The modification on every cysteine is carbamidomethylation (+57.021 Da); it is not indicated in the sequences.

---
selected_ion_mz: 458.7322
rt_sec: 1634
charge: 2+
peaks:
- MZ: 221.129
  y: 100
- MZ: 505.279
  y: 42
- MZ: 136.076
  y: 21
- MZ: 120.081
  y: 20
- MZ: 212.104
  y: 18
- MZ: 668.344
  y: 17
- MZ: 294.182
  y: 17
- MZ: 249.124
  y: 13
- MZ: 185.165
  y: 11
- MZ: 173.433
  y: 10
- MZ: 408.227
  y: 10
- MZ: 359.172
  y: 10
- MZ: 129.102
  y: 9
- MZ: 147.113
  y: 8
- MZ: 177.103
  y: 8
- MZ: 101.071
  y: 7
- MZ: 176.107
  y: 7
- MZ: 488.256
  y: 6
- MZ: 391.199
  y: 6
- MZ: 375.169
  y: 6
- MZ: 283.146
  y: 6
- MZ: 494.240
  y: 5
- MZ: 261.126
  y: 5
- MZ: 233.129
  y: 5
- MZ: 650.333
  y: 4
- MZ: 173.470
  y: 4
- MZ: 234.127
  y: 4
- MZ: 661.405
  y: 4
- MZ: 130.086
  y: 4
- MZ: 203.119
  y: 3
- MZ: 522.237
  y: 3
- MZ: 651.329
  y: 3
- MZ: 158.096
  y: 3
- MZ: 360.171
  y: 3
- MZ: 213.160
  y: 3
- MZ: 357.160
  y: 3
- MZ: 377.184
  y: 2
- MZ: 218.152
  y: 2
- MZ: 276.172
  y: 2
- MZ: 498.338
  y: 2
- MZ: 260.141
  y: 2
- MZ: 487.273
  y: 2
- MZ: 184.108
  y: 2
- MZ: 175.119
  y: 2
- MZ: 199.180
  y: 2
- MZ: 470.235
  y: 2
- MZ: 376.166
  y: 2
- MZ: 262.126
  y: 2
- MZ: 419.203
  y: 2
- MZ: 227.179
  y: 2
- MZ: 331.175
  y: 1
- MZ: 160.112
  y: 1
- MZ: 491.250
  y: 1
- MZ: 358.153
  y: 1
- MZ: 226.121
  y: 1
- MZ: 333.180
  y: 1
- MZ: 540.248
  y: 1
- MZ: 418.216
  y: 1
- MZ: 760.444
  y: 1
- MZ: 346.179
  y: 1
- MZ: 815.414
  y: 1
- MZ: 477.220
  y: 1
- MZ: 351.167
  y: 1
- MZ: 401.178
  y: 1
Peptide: TFYPNFK 99%
Modifications: none
Elemental formula: C46H61N9O11
Calculated monoisotopic mass: 915.4491 Da
Share of listed intensity explained: 73%
Backbone bonds with an ion: 6 of 6
Fragment assignments:
ion	m/z
imm F	120.081
y1-H2O	129.102
y1-NH3	130.086
imm Y	136.076
y1	147.113
int(PN-CO)	184.108
int(PN)	212.104
a2	221.129
int(YP-CO)	233.129
b2	249.124
int(YP)	261.126
y2-H2O	276.172
y2	294.182
int(PNF)	359.172
int(YPN)	375.169
y3-NH3	391.199
y3	408.227
y4-H2O	487.273
y4-NH3	488.256
y4	505.279
int(FYPN)	522.237
y5	668.344
y6	815.414

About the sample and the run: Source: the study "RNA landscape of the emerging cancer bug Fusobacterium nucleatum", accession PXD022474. The biological source of the sample is Fusobacterium nucleatum subsp. nucleatum ATCC 23726. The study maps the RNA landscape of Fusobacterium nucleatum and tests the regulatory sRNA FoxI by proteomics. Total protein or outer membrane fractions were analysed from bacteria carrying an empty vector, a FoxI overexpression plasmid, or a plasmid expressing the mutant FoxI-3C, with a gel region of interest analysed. Recorded for this sample: strain: ATCC 23726. Digestion was done with trypsin. Acquisition details: instrument Orbitrap Fusion, fragmentation HCD.